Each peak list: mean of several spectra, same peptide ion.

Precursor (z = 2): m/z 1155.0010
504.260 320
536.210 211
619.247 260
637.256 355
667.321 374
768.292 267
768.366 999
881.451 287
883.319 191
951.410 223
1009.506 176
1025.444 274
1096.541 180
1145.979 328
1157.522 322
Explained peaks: 504.260 = y4 | 536.210 = b4 | 619.247 = b5-18 | 637.256 = b5 | 667.321 = y5 | 768.292 = b6 | 768.366 = y6 | 881.451 = y7 | 883.319 = b7 | 951.410 = y17^2 | 1009.506 = y9 | 1096.541 = y10 | 1145.979 = precursor-18^2
Plausible peptides:
* EMFQTMDTDNSGAITYDELK - almost certain
Modifications: none
Theoretical neutral mass: 2307.9875 Da
Stretches of unproven order: E1-F3, T8-N10, G12-A13, D17-K20

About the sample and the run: Sample species: Zea mays. Fragmentation method: CID.